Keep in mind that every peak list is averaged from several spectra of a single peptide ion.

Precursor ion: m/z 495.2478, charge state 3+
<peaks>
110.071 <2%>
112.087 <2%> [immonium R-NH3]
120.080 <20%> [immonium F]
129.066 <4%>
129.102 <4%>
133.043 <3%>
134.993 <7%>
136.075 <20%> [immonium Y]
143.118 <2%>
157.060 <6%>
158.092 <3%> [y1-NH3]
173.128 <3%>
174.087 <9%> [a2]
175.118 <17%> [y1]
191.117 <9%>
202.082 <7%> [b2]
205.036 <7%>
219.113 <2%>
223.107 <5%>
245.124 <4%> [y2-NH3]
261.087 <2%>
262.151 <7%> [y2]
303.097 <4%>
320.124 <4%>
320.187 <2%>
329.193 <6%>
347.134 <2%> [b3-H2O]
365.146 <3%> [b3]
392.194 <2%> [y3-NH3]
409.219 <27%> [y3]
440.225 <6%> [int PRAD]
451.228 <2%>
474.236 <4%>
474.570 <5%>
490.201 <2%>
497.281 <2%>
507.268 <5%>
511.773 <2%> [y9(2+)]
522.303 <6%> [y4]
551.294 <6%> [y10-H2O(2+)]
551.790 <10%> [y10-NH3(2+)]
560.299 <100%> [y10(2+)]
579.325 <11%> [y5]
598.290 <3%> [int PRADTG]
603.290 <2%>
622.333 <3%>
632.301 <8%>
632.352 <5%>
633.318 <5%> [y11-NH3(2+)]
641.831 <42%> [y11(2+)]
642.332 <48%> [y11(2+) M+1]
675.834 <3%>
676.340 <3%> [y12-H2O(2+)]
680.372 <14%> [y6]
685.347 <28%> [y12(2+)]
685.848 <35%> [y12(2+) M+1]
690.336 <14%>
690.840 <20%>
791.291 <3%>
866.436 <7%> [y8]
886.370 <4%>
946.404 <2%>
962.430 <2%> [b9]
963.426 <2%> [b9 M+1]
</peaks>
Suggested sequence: NSYPRADTGLFSR
Assignment confidence: firm, 99%
Could also be: none
Modifications: none; Chemical formula: C64H98N20O21; Monoisotopic mass: 1482.7215 Da; Bonds covered: 11 of 12; From protein: Tripartite motif-containing protein 29 (TRIM29, Q14134); Position in protein: 151-163; Organism: Homo sapiens; Order not shown by the fragments: A6-D7

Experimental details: Biological source: Homo sapiens. Tandem mass spectra were obtained by HCD.